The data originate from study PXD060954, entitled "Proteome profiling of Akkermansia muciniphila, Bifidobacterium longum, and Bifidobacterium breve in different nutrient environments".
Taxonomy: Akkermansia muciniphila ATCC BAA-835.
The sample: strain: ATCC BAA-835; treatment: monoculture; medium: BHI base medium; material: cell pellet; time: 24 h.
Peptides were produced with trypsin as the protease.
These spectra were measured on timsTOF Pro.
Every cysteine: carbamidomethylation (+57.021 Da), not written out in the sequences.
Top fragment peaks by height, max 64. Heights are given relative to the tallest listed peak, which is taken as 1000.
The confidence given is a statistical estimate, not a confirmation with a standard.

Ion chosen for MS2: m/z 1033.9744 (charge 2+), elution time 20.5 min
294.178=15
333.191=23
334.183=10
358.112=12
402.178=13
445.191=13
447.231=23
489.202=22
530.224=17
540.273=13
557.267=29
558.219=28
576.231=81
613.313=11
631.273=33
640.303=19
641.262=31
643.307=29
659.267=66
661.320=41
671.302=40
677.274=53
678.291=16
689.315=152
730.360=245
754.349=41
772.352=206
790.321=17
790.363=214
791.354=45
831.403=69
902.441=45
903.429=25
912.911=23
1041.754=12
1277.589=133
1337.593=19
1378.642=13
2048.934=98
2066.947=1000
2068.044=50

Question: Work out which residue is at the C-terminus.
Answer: R = arginine.

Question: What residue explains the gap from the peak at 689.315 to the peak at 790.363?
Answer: The interval measures 101.048 and matches threonine (T), residue mass 101.048.

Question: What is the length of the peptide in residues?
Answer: Its length is 18 residues.

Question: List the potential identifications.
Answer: IEMDSLTPDYATPWNTGR, 0.99

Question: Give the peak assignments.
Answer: 333.191 y3, 447.231 y4, 730.360 y6, 831.403 y7, 902.441 y8, 1277.589 y11, 1378.642 y12, 912.911 y16^2, 489.202 b4, 576.231 b5, 689.315 b6, 790.363 b7, 1337.593 b12, 558.219 b5-H2O, 671.302 b6-H2O, 772.352 b7-H2O, 661.320 a6, 2066.947 prec, 402.178 int. WNT

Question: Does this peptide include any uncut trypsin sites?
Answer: The peptide contains none.